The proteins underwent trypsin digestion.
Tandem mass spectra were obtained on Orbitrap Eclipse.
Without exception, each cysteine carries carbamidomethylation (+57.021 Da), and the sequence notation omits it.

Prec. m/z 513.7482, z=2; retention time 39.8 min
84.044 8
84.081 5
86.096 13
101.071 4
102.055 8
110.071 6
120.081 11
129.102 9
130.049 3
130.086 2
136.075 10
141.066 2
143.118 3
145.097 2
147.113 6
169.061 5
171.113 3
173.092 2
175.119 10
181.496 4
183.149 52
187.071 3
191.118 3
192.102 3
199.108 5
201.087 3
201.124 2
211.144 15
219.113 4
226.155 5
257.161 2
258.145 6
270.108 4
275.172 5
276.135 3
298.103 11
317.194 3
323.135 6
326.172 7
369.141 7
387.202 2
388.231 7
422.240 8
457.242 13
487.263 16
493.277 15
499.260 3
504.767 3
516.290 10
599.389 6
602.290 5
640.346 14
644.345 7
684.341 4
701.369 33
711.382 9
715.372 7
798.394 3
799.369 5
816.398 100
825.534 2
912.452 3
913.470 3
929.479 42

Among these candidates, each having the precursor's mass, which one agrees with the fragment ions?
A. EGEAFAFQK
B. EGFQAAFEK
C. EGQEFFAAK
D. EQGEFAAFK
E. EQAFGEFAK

Answer A: EGEAFAFQK. Counting the matched b and y ions gives 7 for A, 2 for B, 2 for C, 1 for D and 1 for E.

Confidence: 99%
Labelled peaks:
mz,ion
84.044,immonium E-H2O
84.081,immonium K-NH3
101.071,immonium Q
102.055,a1
120.081,immonium F
129.102,y1-H2O
130.086,y1-NH3
147.113,y1
169.061,b2-H2O
187.071,b2
257.161,y2-H2O
258.145,y2-NH3
275.172,y2
298.103,b3-H2O
369.141,b4-H2O
422.240,y3
493.277,y4
640.346,y5
711.382,y6